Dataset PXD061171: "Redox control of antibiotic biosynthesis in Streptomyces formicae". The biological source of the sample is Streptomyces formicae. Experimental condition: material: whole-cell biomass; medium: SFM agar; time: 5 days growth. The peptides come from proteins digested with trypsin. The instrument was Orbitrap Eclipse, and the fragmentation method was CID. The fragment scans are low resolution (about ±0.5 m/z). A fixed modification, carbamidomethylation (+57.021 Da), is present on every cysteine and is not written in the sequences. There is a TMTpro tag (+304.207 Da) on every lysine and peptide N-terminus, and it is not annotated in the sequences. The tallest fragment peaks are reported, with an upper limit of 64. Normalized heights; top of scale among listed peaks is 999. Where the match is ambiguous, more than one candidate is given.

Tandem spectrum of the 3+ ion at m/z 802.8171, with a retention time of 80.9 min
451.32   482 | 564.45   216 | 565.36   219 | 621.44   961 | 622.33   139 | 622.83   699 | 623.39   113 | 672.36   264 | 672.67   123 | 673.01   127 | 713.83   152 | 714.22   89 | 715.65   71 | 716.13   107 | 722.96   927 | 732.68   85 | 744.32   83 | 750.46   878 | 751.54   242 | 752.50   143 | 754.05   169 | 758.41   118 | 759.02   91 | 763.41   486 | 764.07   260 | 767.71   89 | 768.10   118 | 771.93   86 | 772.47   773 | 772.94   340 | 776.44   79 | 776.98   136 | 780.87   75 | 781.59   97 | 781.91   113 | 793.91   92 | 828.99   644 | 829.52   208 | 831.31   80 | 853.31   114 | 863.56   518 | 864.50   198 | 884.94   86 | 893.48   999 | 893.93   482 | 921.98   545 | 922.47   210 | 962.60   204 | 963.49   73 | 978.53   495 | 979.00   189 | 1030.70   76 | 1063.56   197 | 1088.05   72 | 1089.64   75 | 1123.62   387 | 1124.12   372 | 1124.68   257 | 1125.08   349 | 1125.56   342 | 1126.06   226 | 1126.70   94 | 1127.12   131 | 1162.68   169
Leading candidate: KSFGTDVTVIEGLK [0.99]
Calculated mass: 2405.4351 Da | Error: -2.4 ppm | Explained intensity: 59% | Bond coverage: 9 of 13 | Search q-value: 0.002 | From protein: Dihydrolipoyl dehydrogenase (KY5_2165, A0A291Q6R6) | Location: 192-205 | Species: Streptomyces formicae | Specificity: one end was not made by the enzyme | Order not shown by the fragments: K1-T5
Peak annotations: y1 +K = 451.32 | y2 +L = 564.45 | y3 +G = 621.44 | y4 +E = 750.46 | y5 +I = 863.56 | y6 +V = 962.60 | y8 +VT = 1162.68 | b5^2+ = 565.36 | b6^2+ +D = 622.83 | b7^2+ +V = 672.36 | b8^2+ +T = 722.96 | b9^2+ +V = 772.47 | b10^2+ +I = 828.99 | b11^2+ +E = 893.48 | b12^2+ +G = 921.98 | b13^2+ +L = 978.53 | b9-18^2+ = 763.41 | y3 M+1 = 622.33 | y4 M+1 = 751.54 | y5 M+1 = 864.50 | y6 M+1 = 963.49